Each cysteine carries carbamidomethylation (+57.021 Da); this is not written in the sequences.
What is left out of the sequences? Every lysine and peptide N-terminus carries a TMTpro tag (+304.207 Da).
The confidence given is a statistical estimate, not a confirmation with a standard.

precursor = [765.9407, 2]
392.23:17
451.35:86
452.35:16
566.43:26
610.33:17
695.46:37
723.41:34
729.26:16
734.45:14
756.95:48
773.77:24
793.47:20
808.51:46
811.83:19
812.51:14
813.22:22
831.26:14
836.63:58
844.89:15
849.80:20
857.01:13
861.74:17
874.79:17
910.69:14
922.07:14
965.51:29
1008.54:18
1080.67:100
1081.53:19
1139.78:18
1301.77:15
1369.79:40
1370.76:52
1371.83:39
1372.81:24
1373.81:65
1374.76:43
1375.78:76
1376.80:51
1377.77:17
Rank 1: SMSLLEDK (99%)
Calculated monoisotopic mass: 1529.8620 Da
Share of listed intensity explained: 46%
Measured neutral mass: 1529.867 Da
Peptide ends: one end was not made by the enzyme
Order not shown by the fragments: none
Peak labels:
392.23 → b1
451.35 → y1
452.35 → y1 M+1
566.43 → y2
610.33 → b3
695.46 → y3
723.41 → b4
756.95 → precursor-18^2+
808.51 → y4
836.63 → b5
965.51 → b6
1008.54 → y6
1080.67 → b7
1081.53 → b7 M+1
1139.78 → y7

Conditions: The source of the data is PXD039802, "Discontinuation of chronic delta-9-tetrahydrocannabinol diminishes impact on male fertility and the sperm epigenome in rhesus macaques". The biological source of the sample is Macaca mulatta. Conditions of this sample: run type: fraction series; material: seminal fluid; mixed conditions: pre-THC, moderate THC, heavy THC and post-discontinuation samples plus pooled reference. Peptides were generated by digestion with trypsin. Acquisition was done on Orbitrap Fusion. Fragments were measured at unit resolution, so match them within 0.5 m/z.